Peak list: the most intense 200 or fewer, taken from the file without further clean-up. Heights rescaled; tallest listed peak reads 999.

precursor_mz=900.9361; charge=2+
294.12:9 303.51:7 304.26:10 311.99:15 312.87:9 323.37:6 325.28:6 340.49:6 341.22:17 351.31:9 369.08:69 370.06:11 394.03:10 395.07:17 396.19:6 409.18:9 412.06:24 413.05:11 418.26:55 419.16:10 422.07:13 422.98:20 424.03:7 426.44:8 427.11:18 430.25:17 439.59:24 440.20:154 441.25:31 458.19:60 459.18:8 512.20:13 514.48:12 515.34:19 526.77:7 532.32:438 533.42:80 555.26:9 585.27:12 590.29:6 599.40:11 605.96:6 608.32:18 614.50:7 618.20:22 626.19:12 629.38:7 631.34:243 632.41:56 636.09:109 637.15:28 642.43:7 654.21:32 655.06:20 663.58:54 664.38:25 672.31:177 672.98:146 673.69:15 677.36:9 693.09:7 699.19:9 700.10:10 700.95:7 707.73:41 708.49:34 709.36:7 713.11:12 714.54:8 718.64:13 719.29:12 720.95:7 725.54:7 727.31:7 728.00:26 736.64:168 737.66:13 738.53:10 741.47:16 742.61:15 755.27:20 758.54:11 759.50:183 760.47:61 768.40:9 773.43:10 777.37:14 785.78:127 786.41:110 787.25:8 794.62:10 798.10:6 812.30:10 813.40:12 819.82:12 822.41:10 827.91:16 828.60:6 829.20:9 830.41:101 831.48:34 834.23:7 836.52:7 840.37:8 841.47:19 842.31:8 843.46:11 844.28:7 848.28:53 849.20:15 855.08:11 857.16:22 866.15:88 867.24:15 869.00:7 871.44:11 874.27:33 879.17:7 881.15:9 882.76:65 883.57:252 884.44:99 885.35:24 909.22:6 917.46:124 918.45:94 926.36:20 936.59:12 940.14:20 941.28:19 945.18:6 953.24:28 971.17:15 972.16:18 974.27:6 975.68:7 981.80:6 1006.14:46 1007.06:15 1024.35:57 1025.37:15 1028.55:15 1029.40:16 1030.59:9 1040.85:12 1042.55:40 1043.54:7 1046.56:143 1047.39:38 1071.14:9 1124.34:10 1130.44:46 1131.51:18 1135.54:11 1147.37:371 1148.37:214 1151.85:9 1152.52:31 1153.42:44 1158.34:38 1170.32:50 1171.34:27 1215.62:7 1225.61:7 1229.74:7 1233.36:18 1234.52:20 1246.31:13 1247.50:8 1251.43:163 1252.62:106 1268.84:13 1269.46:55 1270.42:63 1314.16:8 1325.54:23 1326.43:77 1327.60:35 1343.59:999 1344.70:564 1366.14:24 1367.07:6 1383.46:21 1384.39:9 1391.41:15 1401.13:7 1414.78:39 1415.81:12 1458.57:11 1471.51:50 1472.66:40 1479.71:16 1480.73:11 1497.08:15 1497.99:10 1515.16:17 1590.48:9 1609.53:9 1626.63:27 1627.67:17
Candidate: ETVGAPVTESAQVNNER - near certain
Mods: none; Formula: C73H121N23O30; Calculated monoisotopic mass: 1799.8650 Da; Intensity explained: 58%; Bonds covered: 13 of 16; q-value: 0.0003; Source protein: Os01g0583200 protein (Os01g0583200, Q5ZB81); Residues: 141-157; Species: Oryza sativa; Residues whose order the peaks leave open: E1-T2, P6-V7, N15-E16
Assignments: b4-H2O 369.08, b4-H2O M+1 370.06, y3 418.26, y3 M+1 419.16, b5-H2O 440.20, b5-H2O M+1 441.25, b5 458.19, b5 M+1 459.18, y4 532.32, y4 M+1 533.42, y5 631.34, y5 M+1 632.41, b7 654.21, y12++ 672.31, y14++ 736.64, b8 755.27, y6 759.50, y6 M+1 760.47, y15++ 785.78, y7 830.41, y7 M+1 831.48, y8 917.46, b11 1042.55, b11 M+1 1043.54, y9 1046.56, y9 M+1 1047.39, y10-NH3 1130.44, y10-NH3 M+1 1131.51, y10 1147.37, y10 M+1 1148.37, b12-H2O 1152.52, b12-NH3 1153.42, b13 1269.46, y12-H2O 1325.54, y12 1343.59, y12 M+1 1344.70, y13 1414.78, y13 M+1 1415.81, b16 1626.63, b16 M+1 1627.67

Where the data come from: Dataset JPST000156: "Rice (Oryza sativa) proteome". The specimen is from Oryza sativa. Recorded for this sample: material: undifferentiated cultured cells; extract: tryptic digest; fraction: IEF fraction 1. Protease used: trypsin. The instrument in this experiment was LTQ Orbitrap. Fragment m/z values are accurate only to about 0.5.